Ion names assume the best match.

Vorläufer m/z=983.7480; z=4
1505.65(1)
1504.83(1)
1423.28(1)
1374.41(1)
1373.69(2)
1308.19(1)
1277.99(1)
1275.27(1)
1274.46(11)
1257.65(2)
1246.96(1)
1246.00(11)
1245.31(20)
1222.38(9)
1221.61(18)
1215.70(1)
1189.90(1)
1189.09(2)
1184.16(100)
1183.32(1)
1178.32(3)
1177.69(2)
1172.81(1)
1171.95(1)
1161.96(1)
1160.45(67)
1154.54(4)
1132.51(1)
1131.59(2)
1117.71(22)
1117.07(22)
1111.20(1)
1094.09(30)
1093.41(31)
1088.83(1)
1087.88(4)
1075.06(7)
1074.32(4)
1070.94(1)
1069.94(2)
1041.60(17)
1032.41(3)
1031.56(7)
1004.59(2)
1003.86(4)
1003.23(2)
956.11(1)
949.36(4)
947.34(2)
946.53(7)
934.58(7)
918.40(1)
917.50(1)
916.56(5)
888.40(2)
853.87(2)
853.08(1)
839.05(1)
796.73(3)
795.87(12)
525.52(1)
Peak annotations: 795.87 = y14^2+, 1087.88 = y20^2+
Plausible peptides:
* LSALAEAGVIYVMTHDSIGLGEDGPTHQPIEHLASFR	fairly confident, 90%
Modified residues: none; Precursor error: +1.4 ppm; Explained intensity: 3%; Cleavages seen: 2 of 36; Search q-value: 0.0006; Order taken from the database: L1-S17, I18-D23, G24-R37

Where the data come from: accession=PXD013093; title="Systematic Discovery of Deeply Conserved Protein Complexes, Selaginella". Sample organism: Selaginella moellendorffii. Recorded for this sample: run type: fraction series; material: green tissue; extract: native protein extract, size exclusion chromatography; fraction: SEC fraction 23. Digested with trypsin. Acquired on Orbitrap Fusion Lumos. The fragment scans are low resolution (about ±0.5 m/z).